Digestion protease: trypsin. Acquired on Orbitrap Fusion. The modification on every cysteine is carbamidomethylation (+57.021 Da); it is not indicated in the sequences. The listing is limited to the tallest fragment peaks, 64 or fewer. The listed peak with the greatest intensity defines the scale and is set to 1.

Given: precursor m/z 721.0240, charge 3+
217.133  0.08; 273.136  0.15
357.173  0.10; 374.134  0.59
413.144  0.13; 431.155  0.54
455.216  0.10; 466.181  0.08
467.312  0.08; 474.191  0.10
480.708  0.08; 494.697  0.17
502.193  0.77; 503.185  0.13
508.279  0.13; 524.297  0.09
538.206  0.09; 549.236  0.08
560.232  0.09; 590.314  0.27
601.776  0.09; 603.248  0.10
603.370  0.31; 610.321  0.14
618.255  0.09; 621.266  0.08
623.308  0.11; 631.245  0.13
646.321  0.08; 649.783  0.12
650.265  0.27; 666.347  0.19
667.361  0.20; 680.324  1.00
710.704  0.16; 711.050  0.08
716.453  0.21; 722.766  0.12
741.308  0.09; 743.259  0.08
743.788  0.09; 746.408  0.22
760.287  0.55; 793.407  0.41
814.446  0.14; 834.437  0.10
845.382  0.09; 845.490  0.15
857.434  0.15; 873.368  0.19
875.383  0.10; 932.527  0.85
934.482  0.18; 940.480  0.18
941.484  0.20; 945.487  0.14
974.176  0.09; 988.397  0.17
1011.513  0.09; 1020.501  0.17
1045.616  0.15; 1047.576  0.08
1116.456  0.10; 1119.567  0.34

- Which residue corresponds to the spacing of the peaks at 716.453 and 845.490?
  A difference of 129.037 is observed; it matches glutamate (E), residue mass 129.043.

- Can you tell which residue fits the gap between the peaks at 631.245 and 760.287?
  The distance between the peaks is 129.042, which fits the residue mass of glutamate (E), 129.043.

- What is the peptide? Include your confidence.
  {"NWNSEEIDQISELITELK": 0.99}

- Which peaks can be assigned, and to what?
  a2 273.136 | int. IDQ 357.173 | a5 603.248 | y5 603.370 | b5 631.245 | y6 716.453 | b6-NH3 743.259 | b6 760.287 | a7 845.382 | y7 845.490 | b7 873.368 | y8 932.527 | b8 988.397 | y9 1045.616 | b9 1116.456

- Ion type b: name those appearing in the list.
  b5, b6, b7, b8 and b9.

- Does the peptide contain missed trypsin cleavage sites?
  Missed sites: 0.